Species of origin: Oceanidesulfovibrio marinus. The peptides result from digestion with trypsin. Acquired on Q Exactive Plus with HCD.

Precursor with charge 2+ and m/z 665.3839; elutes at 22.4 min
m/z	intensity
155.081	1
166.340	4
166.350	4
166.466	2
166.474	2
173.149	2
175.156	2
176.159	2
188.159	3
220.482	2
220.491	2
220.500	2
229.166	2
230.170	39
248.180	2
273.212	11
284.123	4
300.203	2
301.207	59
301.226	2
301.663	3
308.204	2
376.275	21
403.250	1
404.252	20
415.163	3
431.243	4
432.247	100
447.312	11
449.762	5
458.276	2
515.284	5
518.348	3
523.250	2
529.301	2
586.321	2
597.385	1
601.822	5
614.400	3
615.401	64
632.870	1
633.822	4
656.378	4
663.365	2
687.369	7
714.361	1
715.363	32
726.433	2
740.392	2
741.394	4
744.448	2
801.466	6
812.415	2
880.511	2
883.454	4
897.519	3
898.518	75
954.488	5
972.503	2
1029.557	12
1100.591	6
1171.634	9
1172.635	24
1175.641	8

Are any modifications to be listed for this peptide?
Yes, the peptide has a TMT 6/10/11-plex tag on the N-terminus and a TMT 6/10/11-plex tag on K9.

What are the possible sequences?
[+229.1629]-AMPGEPAAK[+229.1629] (confidence 0.99)

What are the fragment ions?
{"PG internal": 155.081, "tag ion": 230.170, "a1": 273.212, "PGE internal": 284.123, "b1": 301.207, "y4++": 308.204, "y1": 376.275, "a2": 404.252, "MPGE internal": 415.163, "b2": 432.247, "y2": 447.312, "y7++": 449.762, "y8++": 515.284, "y3": 518.348, "PGEPAA internal": 523.250, "b3": 529.301, "b4": 586.321, "y4": 615.401, "parent-H2O++": 656.378, "a5": 687.369, "b5": 715.363, "y5-H2O": 726.433, "y5": 744.448, "y6": 801.466, "b6": 812.415, "y7-H2O": 880.511, "b7": 883.454, "y7": 898.518, "b8": 954.488, "y8": 1029.557}

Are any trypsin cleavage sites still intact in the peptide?
None.

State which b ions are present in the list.
b1, b2, b3, b4, b5, b6, b7 and b8.

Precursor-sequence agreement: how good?
The error is +0.3 ppm relative to the theoretical m/z of 665.3837.